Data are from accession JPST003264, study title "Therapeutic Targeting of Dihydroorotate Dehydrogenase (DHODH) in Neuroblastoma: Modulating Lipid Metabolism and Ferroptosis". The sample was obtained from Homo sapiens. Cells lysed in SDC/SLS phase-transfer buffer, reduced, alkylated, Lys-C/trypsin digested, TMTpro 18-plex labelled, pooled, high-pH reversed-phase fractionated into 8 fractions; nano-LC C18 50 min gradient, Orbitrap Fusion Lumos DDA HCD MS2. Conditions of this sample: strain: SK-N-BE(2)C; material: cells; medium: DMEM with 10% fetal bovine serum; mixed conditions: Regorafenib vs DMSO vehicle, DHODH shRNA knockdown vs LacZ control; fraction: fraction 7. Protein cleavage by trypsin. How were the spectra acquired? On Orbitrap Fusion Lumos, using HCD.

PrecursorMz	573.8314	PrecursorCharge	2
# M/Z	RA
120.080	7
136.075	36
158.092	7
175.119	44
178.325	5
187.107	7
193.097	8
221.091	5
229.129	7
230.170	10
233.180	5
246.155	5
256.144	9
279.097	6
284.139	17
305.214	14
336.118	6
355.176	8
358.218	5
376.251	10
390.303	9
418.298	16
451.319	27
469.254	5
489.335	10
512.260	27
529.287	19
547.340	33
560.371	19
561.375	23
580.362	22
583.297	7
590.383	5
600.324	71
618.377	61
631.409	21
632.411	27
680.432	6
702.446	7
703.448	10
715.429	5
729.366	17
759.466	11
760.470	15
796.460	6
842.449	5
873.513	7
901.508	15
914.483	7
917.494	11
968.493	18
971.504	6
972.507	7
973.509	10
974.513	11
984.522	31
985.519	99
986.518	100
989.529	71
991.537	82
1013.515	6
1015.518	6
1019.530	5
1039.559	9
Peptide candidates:
  [TMTpro]-IEAPWAR (high, 99%)
Modifications: a TMTpro tag on the N-terminus; Theoretical neutral mass: 1145.6518 Da; Matched intensity: 31%; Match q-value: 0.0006; From protein: Large ribosomal subunit protein bL17m (MRPL17, Q9NRX2); Protein positions: 42-48; Neutral mass: 1145.648 Da
Annotated peaks: 158.09 y(1)-NH3 | 175.12 y(1) | 229.13 y(2)-NH3 | 246.16 y(2) | 305.21 cleaved tag | 355.18 int. APW | 390.30 a(1) | 418.30 b(1) | 512.26 y(4)-NH3 | 529.29 y(4) | 547.34 b(2) | 583.30 y(5)-NH3 | 590.38 a(3) | 600.32 y(5) | 618.38 b(3) | 715.43 b(4) | 729.37 y(6) | 873.51 a(5) | 901.51 b(5)
Likely interfering peptide: [TMTpro]-ALAAAGYDVEK[TMTpro], 3+, precursor 572.66. Ions: 451.32 y(1) | 489.34 b(2) | 560.37 b(3) | 580.36 y(2) | 631.41 b(4) | 702.45 b(5) | 759.47 b(6)